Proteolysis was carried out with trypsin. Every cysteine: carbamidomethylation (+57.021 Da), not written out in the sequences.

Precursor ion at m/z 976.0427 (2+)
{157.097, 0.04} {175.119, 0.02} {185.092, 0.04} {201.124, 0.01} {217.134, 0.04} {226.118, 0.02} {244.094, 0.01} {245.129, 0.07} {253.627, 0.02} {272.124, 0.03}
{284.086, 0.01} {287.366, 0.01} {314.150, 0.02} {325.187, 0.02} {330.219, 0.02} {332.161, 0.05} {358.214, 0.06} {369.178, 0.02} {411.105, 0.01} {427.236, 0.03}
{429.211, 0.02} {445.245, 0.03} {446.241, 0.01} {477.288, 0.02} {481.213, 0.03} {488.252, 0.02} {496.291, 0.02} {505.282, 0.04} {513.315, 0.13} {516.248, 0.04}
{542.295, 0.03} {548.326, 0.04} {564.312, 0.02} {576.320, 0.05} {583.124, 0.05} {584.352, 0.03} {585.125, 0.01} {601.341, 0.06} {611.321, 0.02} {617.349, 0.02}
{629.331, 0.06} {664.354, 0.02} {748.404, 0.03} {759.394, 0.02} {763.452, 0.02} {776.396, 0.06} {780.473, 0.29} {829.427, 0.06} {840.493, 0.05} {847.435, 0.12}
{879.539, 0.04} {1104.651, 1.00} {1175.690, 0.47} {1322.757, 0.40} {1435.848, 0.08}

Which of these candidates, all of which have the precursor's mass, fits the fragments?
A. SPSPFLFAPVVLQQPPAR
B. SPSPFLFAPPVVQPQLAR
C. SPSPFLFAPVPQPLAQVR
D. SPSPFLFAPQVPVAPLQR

Answer: D

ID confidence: confident
Assignments: 175.119 (y1), 513.315 (y4), 584.352 (y5), 780.473 (y7), 879.539 (y8), 1104.651 (y10), 1175.690 (y11), 1322.757 (y12), 1435.848 (y13), 840.493 (y15^2), 185.092 (b2), 272.124 (b3), 369.178 (b4), 516.248 (b5), 629.331 (b6), 776.396 (b7), 847.435 (b8), 496.291 (y4-NH3), 763.452 (y7-NH3), 611.321 (b6-H2O), 829.427 (b8-H2O), 157.097 (a2), 488.252 (a5), 748.404 (a7), 217.134 (int(PF-CO)), 226.118 (int(PQ)), 245.129 (int(PF)), 314.150 (int(SPF-H2O)), 325.187 (int(PQV)), 332.161 (int(SPF)), 358.214 (int(PFL)), 429.211 (int(PSPF)), 445.245 (int(SPFL)), 505.282 (int(PFLF)), 542.295 (int(PSPFL)), 576.320 (int(PFLFA))